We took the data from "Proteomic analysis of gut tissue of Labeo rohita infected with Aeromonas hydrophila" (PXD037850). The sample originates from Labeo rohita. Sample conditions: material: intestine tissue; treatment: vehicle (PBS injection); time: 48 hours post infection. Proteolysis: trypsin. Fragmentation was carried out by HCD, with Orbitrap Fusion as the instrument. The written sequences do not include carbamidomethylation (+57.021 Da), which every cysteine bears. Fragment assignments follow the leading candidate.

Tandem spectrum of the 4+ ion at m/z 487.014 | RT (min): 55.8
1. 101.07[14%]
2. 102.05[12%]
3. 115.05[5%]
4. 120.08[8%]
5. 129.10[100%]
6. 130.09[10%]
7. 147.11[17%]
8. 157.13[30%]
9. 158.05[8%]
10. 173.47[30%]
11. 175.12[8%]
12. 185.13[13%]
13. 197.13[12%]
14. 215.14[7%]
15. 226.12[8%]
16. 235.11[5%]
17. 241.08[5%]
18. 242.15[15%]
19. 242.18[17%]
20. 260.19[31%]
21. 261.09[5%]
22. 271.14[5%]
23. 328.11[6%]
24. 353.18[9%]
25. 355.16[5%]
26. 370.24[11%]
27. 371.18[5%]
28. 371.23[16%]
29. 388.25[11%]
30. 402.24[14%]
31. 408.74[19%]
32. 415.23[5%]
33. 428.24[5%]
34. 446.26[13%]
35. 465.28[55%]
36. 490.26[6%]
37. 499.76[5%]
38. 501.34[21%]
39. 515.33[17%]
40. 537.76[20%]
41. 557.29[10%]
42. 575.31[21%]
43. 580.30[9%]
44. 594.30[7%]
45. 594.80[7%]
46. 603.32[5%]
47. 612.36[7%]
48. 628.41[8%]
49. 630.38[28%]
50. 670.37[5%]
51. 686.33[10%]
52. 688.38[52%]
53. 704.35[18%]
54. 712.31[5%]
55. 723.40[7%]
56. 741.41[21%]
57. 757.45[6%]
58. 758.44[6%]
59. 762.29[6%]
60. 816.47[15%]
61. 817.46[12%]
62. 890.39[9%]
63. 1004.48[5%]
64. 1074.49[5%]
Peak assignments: 147.11: y1, 260.19: y2, 388.25: y3, 501.34: y4, 630.38: y5, 758.44: y6, 185.13: b2, 428.24: b4, 557.29: b5, 686.33: b6, 537.76: b9^2, 594.30: b10^2, 129.10: y1-H2O, 130.09: y1-NH3, 242.18: y2-H2O, 370.24: y3-H2O, 371.23: y3-NH3, 612.36: y5-H2O, 741.41: y6-NH3, 157.13: a2, 101.07: Imm-Q, 102.05: Imm-E, 594.80: b10^2 13C
Proposed sequence: ALKDEEKMEIQEIQLK
Est. probability: 50%
Alternative assignments: ALKDEEKMELQEIQLK (50%)
Leucine and isoleucine cannot be told apart here.
Measured neutral mass: 1944.027 Da